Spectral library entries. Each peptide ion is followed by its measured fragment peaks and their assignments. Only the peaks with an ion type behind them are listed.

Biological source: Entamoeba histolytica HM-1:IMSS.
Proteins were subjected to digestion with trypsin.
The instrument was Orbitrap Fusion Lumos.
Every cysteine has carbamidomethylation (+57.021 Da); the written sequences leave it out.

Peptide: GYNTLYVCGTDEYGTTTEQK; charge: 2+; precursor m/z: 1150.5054
1) 187.144  0.06 int TL-CO
2) 188.103  0.08 int NT-CO
3) 193.097  0.23 a2
4) 198.087  0.21 int NT-H2O
5) 215.139  0.08 int TL
6) 216.098  0.26 int NT
7) 221.092  0.17 b2
8) 257.161  0.08 y2-H2O
9) 258.145  0.10 y2-NH3
10) 275.171  0.17 y2
11) 278.114  0.06 int YN
12) 311.171  0.09 int NTL-H2O
13) 329.183  0.08 int NTL
14) 335.135  0.17 b3
15) 378.203  0.08 int TLY
16) 379.162  0.07 int YNT
17) 386.202  0.15 y3-H2O
18) 404.214  0.09 y3
19) 418.172  0.50 b4-H2O
20) 434.135  0.07 int CGTD
21) 436.183  0.46 b4
22) 505.261  0.28 y4
23) 521.273  0.17 a5
24) 531.256  0.45 b5-H2O
25) 549.269  0.20 b5
26) 606.309  0.30 y5
27) 694.320  0.25 b6-H2O
28) 695.307  0.17 b6-NH3
29) 707.354  0.15 y6
30) 712.327  0.07 b6
31) 764.379  0.60 y7
32) 793.389  0.09 b7-H2O
33) 794.374  0.13 b7-NH3
34) 927.443  0.34 y8
35) 954.401  0.06 b8-NH3
36) 1056.484  0.31 y9
37) 1171.509  0.18 y10
38) 1272.559  0.16 y11
39) 1329.581  0.60 y12
40) 1471.597  0.18 y13-H2O
41) 1472.594  0.27 y13-NH3
42) 1489.611  1.00 y13
43) 1571.650  0.08 y14-NH3
44) 1588.680  0.87 y14
45) 1733.729  0.09 y15-H2O
46) 1734.735  0.11 y15-H2O isotope
47) 1751.744  0.79 y15
48) 1864.822  0.08 y16
49) 1865.834  0.13 y16 isotope
Confidence: very strong

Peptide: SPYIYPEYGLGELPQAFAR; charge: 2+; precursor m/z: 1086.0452
1) 157.097  0.08 a2
2) 175.119  0.03 y1
3) 185.092  0.10 b2
4) 199.108  0.02 int PE-CO
5) 227.103  0.05 int PE
6) 233.128  0.06 int PY-CO
7) 246.156  0.02 y2
8) 249.160  0.06 int YI-CO
9) 261.123  0.13 int PY
10) 277.154  0.04 int YI
11) 330.145  0.08 b3-H2O
12) 348.155  0.54 b3
13) 374.207  0.08 int PYI
14) 390.166  0.04 int YPE
15) 393.224  0.02 y3
16) 433.244  0.15 a4
17) 443.229  0.03 b4-H2O
18) 447.186  0.01 int PEYG
19) 461.239  0.25 b4
20) 464.261  0.02 y4
21) 537.271  0.02 int PYIY
22) 560.270  0.02 int PEYGL
23) 596.307  0.09 a5
24) 606.291  0.04 b5-H2O
25) 624.302  0.08 b5
26) 672.345  0.02 y6-NH3
27) 689.372  0.14 y6
28) 774.395  0.05 y14²⁺
29) 802.456  0.09 y7
30) 855.927  0.04 y15²⁺
31) 931.498  0.03 y8
32) 988.519  0.13 y9
33) 1101.603  0.04 y10
34) 1158.625  0.17 y11
35) 1303.669  0.01 y12-H2O
36) 1321.688  0.13 y12
37) 1432.719  0.01 y13-H2O
38) 1450.730  0.06 y13
39) 1529.779  0.02 y14-H2O
40) 1530.767  0.02 y14-NH3
41) 1547.783  1.00 y14
42) 1692.832  0.01 y15-H2O
43) 1693.832  0.01 y15-NH3
44) 1710.847  0.32 y15
45) 1823.930  0.05 y16
46) 1986.995  0.02 y17
Confidence: very strong

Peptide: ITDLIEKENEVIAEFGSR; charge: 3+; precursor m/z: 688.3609
1) 157.133  0.04 int IA-CO
2) 175.119  0.08 y1
3) 185.129  0.06 int IA
4) 187.144  0.36 a2
5) 197.129  0.05 b2-H2O
6) 199.181  0.04 int LI-CO
7) 201.087  0.04 int AE
8) 201.123  0.22 int DL-CO
9) 215.139  0.25 b2
10) 217.082  0.05 int TD
11) 227.175  0.04 int LI
12) 229.118  0.13 int DL
13) 240.134  0.13 int EK-H2O
14) 243.134  0.04 int IE
15) 258.145  0.05 int EK
16) 302.147  0.04 y3-NH3
17) 312.155  0.13 b3-H2O
18) 319.172  0.13 y3
19) 330.166  0.37 b3
20) 342.203  0.07 int DLI
21) 415.255  0.10 a4
22) 443.251  0.20 b4
23) 449.214  0.06 y4-NH3
24) 466.241  0.37 y4
25) 501.230  0.07 int EKEN
26) 556.337  0.05 b5
27) 593.303  0.10 b10²⁺
28) 595.284  0.39 y5
29) 666.320  1.00 y6
30) 745.368  0.04 y13-H2O²⁺
31) 754.373  0.09 y13²⁺
32) 779.404  0.89 y7
33) 810.913  0.06 y14²⁺
34) 811.418  0.08 y14²⁺ isotope
35) 867.454  0.06 y15²⁺
36) 878.473  0.24 y8
37) 916.459  0.05 y16-NH3²⁺
38) 924.972  0.13 y16²⁺
39) 975.495  0.11 y17²⁺
40) 1007.515  0.09 y9
41) 1056.562  0.05 b9
42) 1121.559  0.18 y10
43) 1185.600  0.23 b10
44) 1232.584  0.04 y11-H2O
45) 1250.602  0.23 y11
46) 1284.666  0.09 b11
47) 1378.696  0.11 y12
48) 1507.742  0.10 y13
Confidence: very strong

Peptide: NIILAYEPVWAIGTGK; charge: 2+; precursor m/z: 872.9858
1) 200.139  0.90 a2
2) 204.135  0.18 y2
3) 228.134  1.00 b2
4) 298.214  0.08 int ILA
5) 341.218  0.53 b3
6) 362.204  0.09 y4
7) 454.244  0.11 int PVWA
8) 454.302  0.10 b4
9) 475.288  0.17 y5
10) 546.324  0.16 y6
11) 732.403  0.11 y7
12) 928.525  0.54 y9
13) 1057.570  0.17 y10
14) 1220.637  0.20 y11
15) 1291.670  0.29 y12
16) 1404.752  0.23 y13
Confidence: very strong

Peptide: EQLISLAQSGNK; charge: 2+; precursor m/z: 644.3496
1) 147.113  0.18 y1
2) 173.128  0.05 int IS-CO
3) 201.124  0.10 int IS
4) 230.113  0.04 a2
5) 240.098  0.49 b2-H2O
6) 241.082  0.10 b2-NH3
7) 258.108  0.51 b2
8) 261.155  0.05 y2
9) 272.160  0.09 int SLA
10) 318.177  0.07 y3
11) 353.182  0.45 b3-H2O
12) 371.193  0.21 b3
13) 385.244  0.05 int ISLA
14) 405.209  0.23 y4
15) 466.267  0.04 b4-H2O
16) 516.241  0.06 y5-NH3
17) 533.267  0.13 y5
18) 553.298  0.04 b5-H2O
19) 604.305  0.33 y6
20) 717.388  0.19 y7
21) 787.397  0.05 y8-NH3
22) 804.420  1.00 y8
23) 917.503  0.43 y9
24) 1030.587  0.31 y10
Confidence: very strong